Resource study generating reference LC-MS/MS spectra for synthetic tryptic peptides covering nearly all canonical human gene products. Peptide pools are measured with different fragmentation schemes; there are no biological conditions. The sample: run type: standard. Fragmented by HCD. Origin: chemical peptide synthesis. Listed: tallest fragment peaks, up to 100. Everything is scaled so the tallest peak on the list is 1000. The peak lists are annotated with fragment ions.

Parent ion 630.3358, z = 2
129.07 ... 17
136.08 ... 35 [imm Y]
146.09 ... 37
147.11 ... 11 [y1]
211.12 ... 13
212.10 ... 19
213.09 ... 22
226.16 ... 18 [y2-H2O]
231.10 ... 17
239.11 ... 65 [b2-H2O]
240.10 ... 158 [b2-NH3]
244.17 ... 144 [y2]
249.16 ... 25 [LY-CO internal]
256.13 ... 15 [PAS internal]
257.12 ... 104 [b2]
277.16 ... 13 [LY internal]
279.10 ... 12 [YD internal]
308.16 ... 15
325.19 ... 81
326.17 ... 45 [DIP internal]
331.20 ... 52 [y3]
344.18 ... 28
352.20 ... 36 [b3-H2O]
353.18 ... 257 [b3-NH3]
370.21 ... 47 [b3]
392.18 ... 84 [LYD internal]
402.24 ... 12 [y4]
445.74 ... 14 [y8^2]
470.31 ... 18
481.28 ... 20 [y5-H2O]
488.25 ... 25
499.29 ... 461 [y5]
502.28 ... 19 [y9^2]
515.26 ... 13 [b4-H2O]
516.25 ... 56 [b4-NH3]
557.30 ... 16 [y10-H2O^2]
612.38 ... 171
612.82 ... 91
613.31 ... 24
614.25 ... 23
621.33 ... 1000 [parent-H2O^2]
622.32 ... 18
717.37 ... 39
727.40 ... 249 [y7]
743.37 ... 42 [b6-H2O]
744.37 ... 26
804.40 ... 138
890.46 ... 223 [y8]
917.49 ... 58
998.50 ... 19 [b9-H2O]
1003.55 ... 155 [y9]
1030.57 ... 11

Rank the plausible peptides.
QQLYDIPASPK
Chance of being right: 0.99
Runners-up: none

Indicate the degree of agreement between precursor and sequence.
The mass error is +1.0 ppm, as the calculated m/z is 630.3352.

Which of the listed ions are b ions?
b2 and b3.

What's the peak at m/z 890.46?
The annotation at m/z 890.46 is y8, which stands for the last 8 residues (YDIPASPK), charge 1+.